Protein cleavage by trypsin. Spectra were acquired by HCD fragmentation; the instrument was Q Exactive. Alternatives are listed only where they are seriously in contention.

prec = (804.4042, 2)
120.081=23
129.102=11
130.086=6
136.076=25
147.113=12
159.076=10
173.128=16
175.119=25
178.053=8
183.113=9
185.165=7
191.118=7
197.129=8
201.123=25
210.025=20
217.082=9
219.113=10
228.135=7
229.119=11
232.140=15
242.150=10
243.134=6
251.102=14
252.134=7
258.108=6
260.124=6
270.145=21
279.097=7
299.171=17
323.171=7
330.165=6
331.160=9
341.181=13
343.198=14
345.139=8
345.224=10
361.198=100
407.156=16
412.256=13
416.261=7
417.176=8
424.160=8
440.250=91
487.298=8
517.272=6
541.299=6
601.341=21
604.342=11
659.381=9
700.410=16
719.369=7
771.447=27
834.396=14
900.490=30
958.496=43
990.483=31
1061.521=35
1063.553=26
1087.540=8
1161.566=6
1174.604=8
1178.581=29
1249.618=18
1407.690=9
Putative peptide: VTSAADYEAVNAALGR
Confidence: tentative, 50%
Runners-up: VTSAADYEAVNAAIGR, tentative, 50%
I/L variants: identical fragment masses.
Neutral mass: 1606.794 Da
Identified fragments (best match): [(175.12, "y1 +R"), (232.14, "y2 +G"), (345.22, "y3 +L"), (416.26, "y4 +A"), (487.30, "y5 +A"), (601.34, "y6 +N"), (700.41, "y7 +V"), (771.45, "y8 +A"), (900.49, "y9 +E"), (1063.55, "y10 +Y"), (1178.58, "y11 +D"), (1249.62, "y12 +A"), (1407.69, "y14 +SA"), (201.12, "b2 +VT"), (183.11, "b2-H2O"), (270.15, "b3-H2O"), (341.18, "b4-H2O"), (173.13, "a2"), (242.15, "ALG internal"), (258.11, "AAD internal"), (260.12, "TSA internal"), (331.16, "TSAA internal"), (345.14, "SAAD internal"), (136.08, "Y immonium")]